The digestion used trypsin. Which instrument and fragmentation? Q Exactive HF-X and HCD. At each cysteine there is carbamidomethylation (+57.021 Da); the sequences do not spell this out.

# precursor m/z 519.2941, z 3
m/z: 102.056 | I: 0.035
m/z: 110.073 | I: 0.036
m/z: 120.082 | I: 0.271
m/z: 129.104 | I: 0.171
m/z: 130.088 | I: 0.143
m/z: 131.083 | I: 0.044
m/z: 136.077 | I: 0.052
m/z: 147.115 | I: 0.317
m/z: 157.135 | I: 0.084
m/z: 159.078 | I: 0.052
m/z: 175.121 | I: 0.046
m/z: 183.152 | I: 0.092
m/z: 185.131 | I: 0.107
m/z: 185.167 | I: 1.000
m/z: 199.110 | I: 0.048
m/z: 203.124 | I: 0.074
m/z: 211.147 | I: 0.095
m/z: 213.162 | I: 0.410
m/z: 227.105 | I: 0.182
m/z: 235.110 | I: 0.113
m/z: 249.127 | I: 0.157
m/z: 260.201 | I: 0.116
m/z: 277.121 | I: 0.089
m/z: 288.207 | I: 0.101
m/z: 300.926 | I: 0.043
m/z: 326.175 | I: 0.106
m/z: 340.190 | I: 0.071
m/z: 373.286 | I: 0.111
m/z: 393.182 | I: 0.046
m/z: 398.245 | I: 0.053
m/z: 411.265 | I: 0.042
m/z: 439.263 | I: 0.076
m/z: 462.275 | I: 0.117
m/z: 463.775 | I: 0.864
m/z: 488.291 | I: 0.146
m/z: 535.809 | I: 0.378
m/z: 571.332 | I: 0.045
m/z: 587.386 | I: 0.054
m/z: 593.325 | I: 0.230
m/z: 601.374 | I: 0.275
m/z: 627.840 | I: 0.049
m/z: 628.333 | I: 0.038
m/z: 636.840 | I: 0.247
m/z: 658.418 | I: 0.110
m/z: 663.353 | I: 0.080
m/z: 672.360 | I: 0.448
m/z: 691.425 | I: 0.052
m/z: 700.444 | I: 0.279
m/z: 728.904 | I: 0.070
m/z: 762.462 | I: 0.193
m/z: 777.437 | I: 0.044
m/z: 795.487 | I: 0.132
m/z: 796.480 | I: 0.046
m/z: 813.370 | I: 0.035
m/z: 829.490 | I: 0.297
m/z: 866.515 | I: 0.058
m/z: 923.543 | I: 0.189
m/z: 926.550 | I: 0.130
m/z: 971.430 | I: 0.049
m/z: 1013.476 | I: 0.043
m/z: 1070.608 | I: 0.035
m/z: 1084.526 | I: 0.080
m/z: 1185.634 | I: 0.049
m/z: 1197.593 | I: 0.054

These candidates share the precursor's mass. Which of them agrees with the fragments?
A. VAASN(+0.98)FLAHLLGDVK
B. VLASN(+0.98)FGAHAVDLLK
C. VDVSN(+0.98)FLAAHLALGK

Option: B; peptide: VLASN(+0.98)FGAHAVDLLK. The b and y ion matches total 2 for A, 18 for B and 2 for C.

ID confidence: almost certain, 99%
Peak assignments: 110.073 [imm. H], 120.082 [imm. F], 129.104 [y1-H2O+], 130.088 [y1-NH3+], 131.083 [internal-AS-CO], 147.115 [y1+], 157.135 [internal-LA-CO], 159.078 [internal-AS], 185.131 [internal-LA], 185.167 [a2+], 213.162 [b2+], 260.201 [y2+], 373.286 [y3+], 398.245 [y7++], 462.275 [y9++], 535.809 [y10++], 587.386 [y5+], 593.325 [y11++], 627.840 [y12-H2O++], 628.333 [y12-NH3++], 636.840 [y12++], 658.418 [y6+], 663.353 [y13-H2O++], 672.360 [y13++], 728.904 [y14++], 795.487 [y7+], 866.515 [y8+], 923.543 [y9+], 1070.608 [y10+], 1185.634 [y11+]